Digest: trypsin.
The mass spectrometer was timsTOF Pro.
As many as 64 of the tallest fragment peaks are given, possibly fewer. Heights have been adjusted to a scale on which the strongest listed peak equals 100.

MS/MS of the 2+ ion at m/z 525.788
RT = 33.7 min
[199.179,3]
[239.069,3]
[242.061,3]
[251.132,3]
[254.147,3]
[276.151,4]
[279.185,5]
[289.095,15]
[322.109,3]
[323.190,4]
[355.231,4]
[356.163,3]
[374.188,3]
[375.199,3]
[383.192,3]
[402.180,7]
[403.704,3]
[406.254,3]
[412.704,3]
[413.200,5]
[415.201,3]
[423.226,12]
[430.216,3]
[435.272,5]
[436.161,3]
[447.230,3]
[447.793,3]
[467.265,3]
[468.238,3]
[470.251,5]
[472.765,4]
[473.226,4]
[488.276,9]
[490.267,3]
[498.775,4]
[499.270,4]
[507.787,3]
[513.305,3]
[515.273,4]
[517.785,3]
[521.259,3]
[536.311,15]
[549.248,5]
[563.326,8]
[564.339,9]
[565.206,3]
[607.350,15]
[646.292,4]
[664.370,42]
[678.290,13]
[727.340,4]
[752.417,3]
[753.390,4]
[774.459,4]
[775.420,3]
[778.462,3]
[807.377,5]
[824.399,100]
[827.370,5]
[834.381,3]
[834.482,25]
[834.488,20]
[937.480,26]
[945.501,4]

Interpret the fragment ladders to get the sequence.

With m/z 525.788 and charge 2+, the precursor has a neutral mass of 1049.561 Da.

The y ladder begins at 19.018 (water plus a proton) and is read from the C-terminus:
y? 423.226: +404.208 = an unread stretch
y? 536.311: +113.085 = L/I
y? 607.350: +71.039 = A
y? 664.370: +57.020 = G
y? 824.399: +160.029 = C(+57.02)
y? 937.480: +113.081 = L/I
From the final y ion to the full peptide (MH+): 113.09 = L/I

b ions read from the N-terminal end; the starting point is a proton (1.007):
b? 515.273: +514.266 = an unread stretch
b? 775.420: +260.147 = a mass that would fit F + L/I
Step from the final b ion to the whole peptide (MH+ - H2O): 257.14 = a mass that would fit E + K, or R + T

Across the two ladders, b 775.420 to the complement of y 423.226: 147.07 = F

Reading, N- to C-terminus: LLC[Carbamidomethyl]GALF[gap 257.14] (unresolved stretches are given as masses). Each L may be isoleucine.

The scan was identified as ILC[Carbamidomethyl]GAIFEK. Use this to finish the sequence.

- EK: calculated 257.138, observed 257.14
The peptide's calculated mass is 1049.558 Da.

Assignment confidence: almost certain
What each peak is: y7+ at 824.399, y6+ at 664.370, y8+ at 937.480, y4+ at 536.311, internal-C[Carbamidomethyl]GA at 289.095, y5+ at 607.350, y3+ at 423.226, internal-LC[Carbamidomethyl]GA at 402.180, y7-NH3+ at 807.377, b5+ at 515.273, y7++ at 412.704, a2+ at 199.179, y7-H2O++ at 403.704, b7+ at 775.420